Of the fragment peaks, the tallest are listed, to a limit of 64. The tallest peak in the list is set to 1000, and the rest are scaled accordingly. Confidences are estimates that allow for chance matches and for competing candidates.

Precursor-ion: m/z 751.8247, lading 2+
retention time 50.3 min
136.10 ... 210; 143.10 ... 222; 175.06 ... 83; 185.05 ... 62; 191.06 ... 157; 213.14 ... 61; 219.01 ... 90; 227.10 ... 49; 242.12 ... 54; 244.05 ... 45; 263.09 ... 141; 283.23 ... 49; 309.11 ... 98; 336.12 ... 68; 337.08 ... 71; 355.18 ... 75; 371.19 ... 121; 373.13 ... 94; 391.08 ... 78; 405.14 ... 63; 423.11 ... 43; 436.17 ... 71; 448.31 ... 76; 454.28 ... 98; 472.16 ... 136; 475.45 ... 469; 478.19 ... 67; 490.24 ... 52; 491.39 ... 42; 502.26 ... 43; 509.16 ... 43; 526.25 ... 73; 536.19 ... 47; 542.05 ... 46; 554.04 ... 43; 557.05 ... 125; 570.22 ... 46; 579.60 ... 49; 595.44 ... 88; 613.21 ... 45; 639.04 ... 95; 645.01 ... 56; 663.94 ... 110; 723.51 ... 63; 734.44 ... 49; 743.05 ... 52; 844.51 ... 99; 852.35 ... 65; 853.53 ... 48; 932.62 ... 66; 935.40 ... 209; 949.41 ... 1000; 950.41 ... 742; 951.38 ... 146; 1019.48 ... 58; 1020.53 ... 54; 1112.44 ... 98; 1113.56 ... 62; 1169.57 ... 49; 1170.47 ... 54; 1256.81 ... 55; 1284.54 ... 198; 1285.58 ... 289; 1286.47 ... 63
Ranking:
1. SMDGYPEQFC[Propionamide]VR | 0.70
2. another sequence or form | 0.30
Peaks accounted for: 949.41 is y7 | 950.41 is y7 isotope | 475.45 is y7^2 | 136.10 is imm(Y) | 1284.54 is y10 | 191.06 is a2 | 557.05 is y8^2 | 1112.44 is y8 | 373.13 is b4-H2O | 219.01 is b2 | 595.44 is y4 | 175.06 is y1 | 391.08 is b4 | 448.31 is y3 | 526.25 is a5 | 852.35 is y6 | 1113.56 is y8 isotope | 1169.57 is y9 | 536.19 is b5-H2O | 554.04 is b5

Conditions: The origin of the sample is Homo sapiens. Conditions of this sample: strain: HEK293T; material: cells; treatment: biotin; extract: streptavidin pull-down of biotinylated proteins. The enzyme used for digestion was trypsin. Peptides were fragmented with HCD and the spectra were recorded on Orbitrap Fusion. Fragment m/z values are accurate only to about 0.5.